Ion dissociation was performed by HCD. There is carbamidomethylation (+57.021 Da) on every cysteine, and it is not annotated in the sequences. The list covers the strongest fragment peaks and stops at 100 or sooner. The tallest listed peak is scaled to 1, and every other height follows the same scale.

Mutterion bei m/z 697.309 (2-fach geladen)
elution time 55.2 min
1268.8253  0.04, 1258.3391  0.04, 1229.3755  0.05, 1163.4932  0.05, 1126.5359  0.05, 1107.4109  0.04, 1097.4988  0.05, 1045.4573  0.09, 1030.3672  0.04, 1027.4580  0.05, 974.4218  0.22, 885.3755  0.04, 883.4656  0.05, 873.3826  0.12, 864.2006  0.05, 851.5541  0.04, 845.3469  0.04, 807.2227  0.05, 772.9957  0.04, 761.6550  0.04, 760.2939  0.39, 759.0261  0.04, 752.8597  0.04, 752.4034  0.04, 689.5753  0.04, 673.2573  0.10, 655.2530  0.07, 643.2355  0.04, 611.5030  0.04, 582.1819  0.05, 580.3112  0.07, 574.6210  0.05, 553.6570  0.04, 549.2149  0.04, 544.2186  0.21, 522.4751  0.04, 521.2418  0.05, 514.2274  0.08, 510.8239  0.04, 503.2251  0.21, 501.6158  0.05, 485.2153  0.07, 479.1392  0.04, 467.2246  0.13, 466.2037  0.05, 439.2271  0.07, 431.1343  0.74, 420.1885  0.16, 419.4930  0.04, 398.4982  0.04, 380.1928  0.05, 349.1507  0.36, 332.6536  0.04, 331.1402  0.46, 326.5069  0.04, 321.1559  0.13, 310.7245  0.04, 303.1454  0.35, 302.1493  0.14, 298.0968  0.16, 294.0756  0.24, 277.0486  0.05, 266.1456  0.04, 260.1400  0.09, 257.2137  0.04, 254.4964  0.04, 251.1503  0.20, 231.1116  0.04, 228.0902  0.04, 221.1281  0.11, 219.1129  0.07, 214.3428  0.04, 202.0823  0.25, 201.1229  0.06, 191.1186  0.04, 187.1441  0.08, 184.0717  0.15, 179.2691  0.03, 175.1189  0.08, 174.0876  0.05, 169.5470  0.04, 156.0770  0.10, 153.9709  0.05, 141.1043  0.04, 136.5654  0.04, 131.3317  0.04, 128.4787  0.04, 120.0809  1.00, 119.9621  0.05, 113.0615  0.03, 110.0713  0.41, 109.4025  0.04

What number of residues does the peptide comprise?
Its length is 12 residues.

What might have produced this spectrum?
(carb)-GTFATLSELHCD (very strong, 99%)

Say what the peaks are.
m/z 294.0756: y2
m/z 431.1343: y3
m/z 544.2186: y4
m/z 673.2573: y5
m/z 760.2939: y6
m/z 873.3826: y7
m/z 974.4218: y8
m/z 1045.4573: y9
m/z 202.0823: b2
m/z 349.1507: b3
m/z 420.1885: b4
m/z 655.2530: y5-H2O
m/z 1027.4580: y9-H2O
m/z 514.2274: y9-H2O++
m/z 184.0717: b2-H2O
m/z 331.1402: b3-H2O
m/z 503.2251: b5-H2O
m/z 174.0876: a2
m/z 321.1559: a3
m/z 191.1186: FA-CO internal
m/z 201.1229: LS internal
m/z 219.1129: FA internal
m/z 251.1503: LH internal
m/z 298.0968: HC internal
m/z 380.1928: ELH internal
m/z 467.2246: SELH internal
m/z 110.0713: immonium H
m/z 120.0809: immonium F